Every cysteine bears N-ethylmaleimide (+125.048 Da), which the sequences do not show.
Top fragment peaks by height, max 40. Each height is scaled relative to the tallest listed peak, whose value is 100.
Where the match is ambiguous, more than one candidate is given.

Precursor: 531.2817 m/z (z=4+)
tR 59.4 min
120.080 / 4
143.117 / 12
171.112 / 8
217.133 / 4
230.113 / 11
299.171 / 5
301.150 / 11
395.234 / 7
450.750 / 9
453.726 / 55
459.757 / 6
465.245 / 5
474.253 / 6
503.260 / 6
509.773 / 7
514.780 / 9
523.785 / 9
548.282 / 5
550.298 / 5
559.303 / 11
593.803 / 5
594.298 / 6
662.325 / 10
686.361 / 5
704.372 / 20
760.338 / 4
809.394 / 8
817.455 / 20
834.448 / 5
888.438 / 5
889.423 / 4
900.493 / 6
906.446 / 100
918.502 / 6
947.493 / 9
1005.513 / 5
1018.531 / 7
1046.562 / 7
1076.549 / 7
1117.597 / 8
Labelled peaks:
* 548.282 = y4
* 662.325 = y5
* 809.394 = y6
* 906.446 = y7
* 453.726 = y7++
* 1005.513 = y8
* 503.260 = y8++
* 1076.549 = y9
* 171.112 = b2
* 704.372 = b6
* 817.455 = b7
* 918.502 = b8
* 459.757 = b8++
* 1046.562 = b9
* 523.785 = b9++
* 1117.597 = b10
* 559.303 = b10++
* 888.438 = y7-H2O
* 889.423 = y7-NH3
* 593.803 = y10-H2O++
* 594.298 = y10-NH3++
* 686.361 = b6-H2O
* 900.493 = b8-H2O
* 450.750 = b8-H2O++
* 514.780 = b9-H2O++
* 550.298 = b10-H2O++
* 143.117 = a2
* 230.113 = int(TQ)
* 299.171 = int(QAV)
* 301.150 = int(TQA)
* 760.338 = int(PFNYTH)
* 120.080 = imm F
Proposed peptide: VAFRETITQAVPFNYTHK
ID confidence: high, 99%
Elemental formula: C98H148N26O27 | Monoisotopic mass: 2121.1007 Da | Intensity explained: 89% | Backbone bonds with an ion: 10 of 17 | Precursor neutral mass: 2121.098 Da | Order taken from the database: V1-A2, F3-T6, Y15-K18

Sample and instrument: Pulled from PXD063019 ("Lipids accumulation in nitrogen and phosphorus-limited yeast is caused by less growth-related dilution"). The study's record names Yarrowia lipolytica and Rhodotorula toruloides. Protease for the digest: trypsin. The method of fragmentation was HCD.